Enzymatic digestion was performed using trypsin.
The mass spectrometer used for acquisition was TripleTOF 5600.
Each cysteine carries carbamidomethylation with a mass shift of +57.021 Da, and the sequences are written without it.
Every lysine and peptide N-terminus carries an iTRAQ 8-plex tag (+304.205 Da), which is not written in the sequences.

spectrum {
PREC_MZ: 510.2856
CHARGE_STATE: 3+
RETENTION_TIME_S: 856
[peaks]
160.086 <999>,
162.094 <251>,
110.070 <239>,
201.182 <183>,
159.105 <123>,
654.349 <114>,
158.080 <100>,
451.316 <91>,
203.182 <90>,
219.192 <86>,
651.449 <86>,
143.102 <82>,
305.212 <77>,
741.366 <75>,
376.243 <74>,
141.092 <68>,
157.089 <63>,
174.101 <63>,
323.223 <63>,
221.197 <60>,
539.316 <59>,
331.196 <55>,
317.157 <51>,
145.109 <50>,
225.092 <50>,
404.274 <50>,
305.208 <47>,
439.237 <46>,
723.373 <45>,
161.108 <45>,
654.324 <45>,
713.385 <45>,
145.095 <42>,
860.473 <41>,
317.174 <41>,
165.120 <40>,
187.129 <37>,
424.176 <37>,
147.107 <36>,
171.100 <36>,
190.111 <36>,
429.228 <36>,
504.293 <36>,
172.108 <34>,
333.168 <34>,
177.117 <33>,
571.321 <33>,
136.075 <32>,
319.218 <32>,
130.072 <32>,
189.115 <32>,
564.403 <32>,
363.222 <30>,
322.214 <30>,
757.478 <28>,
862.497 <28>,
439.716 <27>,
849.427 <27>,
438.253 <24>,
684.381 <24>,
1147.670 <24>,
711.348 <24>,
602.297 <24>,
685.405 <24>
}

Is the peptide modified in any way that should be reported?
No modifications to list.

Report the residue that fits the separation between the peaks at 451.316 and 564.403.
It works out to 113.087, which fits leucine or isoleucine (L/I) (residue mass 113.084).

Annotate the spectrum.
imm(H)	110.070
imm(Y)	136.075
whole tag	305.212
b1	376.243
b5++	439.716
y1	451.316
precursor-H2O+++	504.293
b2	539.316
y2	564.403
b3	654.349
b4-H2O	723.373
b4	741.366

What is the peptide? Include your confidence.
AYDSHSLK
Confidence: confident

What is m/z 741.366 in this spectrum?
The ion b4 accounts for m/z 741.366: the first 4 residues (AYDS), charge 1+.